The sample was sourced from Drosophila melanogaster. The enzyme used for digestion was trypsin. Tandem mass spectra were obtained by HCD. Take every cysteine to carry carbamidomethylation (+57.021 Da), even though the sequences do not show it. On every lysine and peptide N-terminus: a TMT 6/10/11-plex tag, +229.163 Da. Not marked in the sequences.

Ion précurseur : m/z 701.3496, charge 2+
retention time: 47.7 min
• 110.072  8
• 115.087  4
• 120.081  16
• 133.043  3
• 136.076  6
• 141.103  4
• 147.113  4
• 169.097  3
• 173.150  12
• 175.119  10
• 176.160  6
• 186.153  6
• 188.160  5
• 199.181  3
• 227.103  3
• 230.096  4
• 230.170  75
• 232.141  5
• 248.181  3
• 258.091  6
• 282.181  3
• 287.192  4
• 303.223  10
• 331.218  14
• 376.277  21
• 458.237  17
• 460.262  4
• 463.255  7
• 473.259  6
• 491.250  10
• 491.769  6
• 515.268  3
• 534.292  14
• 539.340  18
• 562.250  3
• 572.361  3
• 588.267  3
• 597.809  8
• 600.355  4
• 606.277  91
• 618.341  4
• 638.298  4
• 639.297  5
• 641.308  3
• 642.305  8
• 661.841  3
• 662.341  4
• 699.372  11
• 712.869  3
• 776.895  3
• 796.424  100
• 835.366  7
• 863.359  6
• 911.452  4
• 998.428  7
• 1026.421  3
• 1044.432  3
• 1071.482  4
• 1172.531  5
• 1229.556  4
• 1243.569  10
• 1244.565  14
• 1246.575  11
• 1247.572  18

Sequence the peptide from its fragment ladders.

In neutral form, the 2+ precursor at m/z 701.3496 has a mass of 1400.685 Da.

y series, read from the C-terminus, beginning at water plus a proton (19.018):
y1 376.277: +357.259 = K(+229.16)
y2 539.340: +163.063 = Y
y3 699.372: +160.032 = C(+57.02)
y4 796.424: +97.052 = P
y5 911.452: +115.028 = D
y6 1071.482: +160.030 = C(+57.02)
Subtract the last y ion from the whole peptide (MH+): 330.21 = T with the terminal +229.16

The b series goes from the N-terminus, and its starting value is a proton (1.007):
b1 331.218: +330.211 = T with the terminal +229.16
b2 491.250: +160.032 = C(+57.02)
b3 606.277: +115.027 = D
b5 863.359: +257.082 = a gap (could be C(+57.02) + P, or E + Q, in either order)
b6 1026.421: +163.062 = Y
Whole peptide (MH+, less water) minus the last b ion: 357.26 = K(+229.16)

The matching peptide is TCDPCYK; 1400.683 Da is its calculated mass.

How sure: secure, 99%
Peak identities: {"133.043": "imm C(cam)", "136.076": "imm Y", "230.096": "int. PC-CO", "230.170": "cleaved tag", "258.091": "int. PC", "303.223": "a1", "331.218": "b1", "376.277": "y1", "463.255": "a2", "491.250": "b2", "539.340": "y2", "588.267": "b3-H2O", "606.277": "b3", "699.372": "y3", "796.424": "y4", "835.366": "a5", "863.359": "b5", "911.452": "y5", "998.428": "a6", "1026.421": "b6", "1071.482": "y6"}